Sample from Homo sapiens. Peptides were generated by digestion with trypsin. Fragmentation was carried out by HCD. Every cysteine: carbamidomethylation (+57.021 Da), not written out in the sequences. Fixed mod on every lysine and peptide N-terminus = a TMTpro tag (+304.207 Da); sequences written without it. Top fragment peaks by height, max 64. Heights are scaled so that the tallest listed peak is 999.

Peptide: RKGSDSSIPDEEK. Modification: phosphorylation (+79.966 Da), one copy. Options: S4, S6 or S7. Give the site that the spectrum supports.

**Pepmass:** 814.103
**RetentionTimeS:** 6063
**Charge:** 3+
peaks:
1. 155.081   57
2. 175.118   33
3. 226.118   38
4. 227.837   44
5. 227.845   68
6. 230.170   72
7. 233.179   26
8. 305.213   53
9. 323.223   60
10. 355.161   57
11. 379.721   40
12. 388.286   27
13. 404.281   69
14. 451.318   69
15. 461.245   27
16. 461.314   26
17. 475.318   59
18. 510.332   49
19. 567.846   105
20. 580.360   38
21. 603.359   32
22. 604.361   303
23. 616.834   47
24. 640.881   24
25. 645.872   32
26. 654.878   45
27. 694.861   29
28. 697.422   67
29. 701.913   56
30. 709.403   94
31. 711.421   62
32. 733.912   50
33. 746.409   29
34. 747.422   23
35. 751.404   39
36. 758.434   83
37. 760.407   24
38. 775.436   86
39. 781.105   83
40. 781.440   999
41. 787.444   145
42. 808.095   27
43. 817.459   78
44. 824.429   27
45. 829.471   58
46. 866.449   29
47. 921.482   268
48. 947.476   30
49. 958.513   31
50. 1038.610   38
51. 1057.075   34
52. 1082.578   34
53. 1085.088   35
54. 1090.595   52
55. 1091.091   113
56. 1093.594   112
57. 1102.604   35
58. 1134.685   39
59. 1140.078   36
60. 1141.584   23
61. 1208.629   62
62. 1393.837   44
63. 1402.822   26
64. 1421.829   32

Fits S4, not S6: b5^2 at 616.834 and y8 at 1208.629. It is S4, and not S7, that fits b5^2 at 616.834 and y8 at 1208.629. The site is S4, that is, RKGS(+79.97)DSSIPDEEK.

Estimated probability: 99%
Annotation: 451.32: y1; 580.36: y2; 709.40: y3; 824.43: y4; 921.48: y5; 461.25: y5^2; 1208.63: y8; 461.31: b1; 616.83: b5^2; 760.41: b8^2; 866.45: b10^2; 510.33: b4-H3PO4^2; 1134.69: b5-H3PO4; 567.85: b5-H3PO4^2; 654.88: b7-H3PO4^2; 694.86: b7-H2O^2; 1421.83: b8-H3PO4; 711.42: b8-H3PO4^2; 751.40: b8-H2O^2; 817.46: b10-H3PO4^2; 781.44: parent-H3PO4^3; 808.10: parent-H2O^3; 305.21: intact tag